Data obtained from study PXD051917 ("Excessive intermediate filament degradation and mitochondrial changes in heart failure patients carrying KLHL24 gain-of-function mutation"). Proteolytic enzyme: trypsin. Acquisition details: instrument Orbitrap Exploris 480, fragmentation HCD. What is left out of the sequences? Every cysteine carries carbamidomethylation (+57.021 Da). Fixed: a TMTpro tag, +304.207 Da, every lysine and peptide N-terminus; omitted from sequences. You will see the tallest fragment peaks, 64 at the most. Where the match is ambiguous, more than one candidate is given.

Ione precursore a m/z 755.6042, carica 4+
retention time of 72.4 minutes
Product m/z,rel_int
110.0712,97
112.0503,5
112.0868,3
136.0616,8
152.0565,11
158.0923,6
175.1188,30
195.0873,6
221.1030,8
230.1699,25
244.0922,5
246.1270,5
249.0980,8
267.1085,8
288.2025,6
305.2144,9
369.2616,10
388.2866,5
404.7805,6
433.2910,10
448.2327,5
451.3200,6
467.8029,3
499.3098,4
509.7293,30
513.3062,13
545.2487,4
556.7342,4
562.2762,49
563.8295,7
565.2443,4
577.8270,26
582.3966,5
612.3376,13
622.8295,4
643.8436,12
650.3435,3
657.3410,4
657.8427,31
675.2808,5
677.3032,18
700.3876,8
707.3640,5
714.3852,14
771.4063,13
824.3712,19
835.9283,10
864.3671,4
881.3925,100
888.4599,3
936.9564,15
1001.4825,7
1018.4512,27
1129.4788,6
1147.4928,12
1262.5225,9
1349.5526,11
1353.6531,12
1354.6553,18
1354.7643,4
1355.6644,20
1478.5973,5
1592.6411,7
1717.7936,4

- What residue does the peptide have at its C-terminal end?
  Arginine (R).

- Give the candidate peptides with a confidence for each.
  KAGCECLNESDEHGFDNCLR
P(correct): 99%
Alternative assignments: none close

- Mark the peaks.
  110.0712 [imm. H], 112.0868 [imm. R-NH3], 158.0923 [y1-NH3], 175.1188 [y1], 195.0873 [internal HG], 244.0922 [internal NE], 249.0980 [internal EH-H2O], 267.1085 [internal EH], 288.2025 [y2], 305.2144 [tag ion], 369.2616 [b1++], 404.7805 [b2++], 433.2910 [b3++], 448.2327 [y3], 509.7293 [y8++], 513.3062 [b4++], 545.2487 [y4-NH3], 562.2762 [y4], 565.2443 [y9-H2O++], 577.8270 [b5++], 657.8427 [b6++], 675.2808 [y11++], 677.3032 [y5], 714.3852 [b7++], 771.4063 [b8++], 824.3712 [y6], 835.9283 [b9++], 864.3671 [y7-NH3], 881.3925 [y7], 936.9564 [b11++], 1001.4825 [b12++], 1018.4512 [y8], 1129.4788 [y9-H2O], 1147.4928 [y9], 1262.5225 [y10], 1349.5526 [y11], 1478.5973 [y12], 1592.6411 [y13]

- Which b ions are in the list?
  b1, b2, b3, b4, b5, b6, b7, b8, b9, b11 and b12.